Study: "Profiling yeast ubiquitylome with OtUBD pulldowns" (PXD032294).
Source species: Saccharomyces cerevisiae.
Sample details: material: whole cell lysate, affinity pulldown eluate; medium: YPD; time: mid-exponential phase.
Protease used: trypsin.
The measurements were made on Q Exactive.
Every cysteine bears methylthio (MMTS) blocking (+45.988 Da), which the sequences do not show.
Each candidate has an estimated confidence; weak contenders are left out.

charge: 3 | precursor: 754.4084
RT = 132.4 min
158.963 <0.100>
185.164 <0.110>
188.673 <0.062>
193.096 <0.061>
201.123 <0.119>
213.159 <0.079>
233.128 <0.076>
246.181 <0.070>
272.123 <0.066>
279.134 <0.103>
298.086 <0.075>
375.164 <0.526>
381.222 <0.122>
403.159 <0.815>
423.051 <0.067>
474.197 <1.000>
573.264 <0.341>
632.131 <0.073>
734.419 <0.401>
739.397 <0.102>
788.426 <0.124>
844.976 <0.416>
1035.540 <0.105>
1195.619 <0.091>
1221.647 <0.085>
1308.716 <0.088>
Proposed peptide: (pyro)-QAGYAVIVVGDLNSRPGSLPHK (possible)
Peak labels:
158.963 <0.100> <unassigned>
185.164 <0.110> <VI-CO internal>
188.673 <0.062> <unassigned>
193.096 <0.061> <unassigned>
201.123 <0.119> <SL internal>
213.159 <0.079> <VI internal>
233.128 <0.076> <unassigned>
246.181 <0.070> <unassigned>
272.123 <0.066> <VGD internal>
279.134 <0.103> <unassigned>
298.086 <0.075> <unassigned>
375.164 <0.526> <a4>
381.222 <0.122> <y3>
403.159 <0.815> <b4>
423.051 <0.067> <unassigned>
474.197 <1.000> <b5>
573.264 <0.341> <b6>
632.131 <0.073> <unassigned>
734.419 <0.401> <unassigned>
739.397 <0.102> <unassigned>
788.426 <0.124> <y15^2>
844.976 <0.416> <y16^2>
1035.540 <0.105> <unassigned>
1195.619 <0.091> <unassigned>
1221.647 <0.085> <unassigned>
1308.716 <0.088> <unassigned>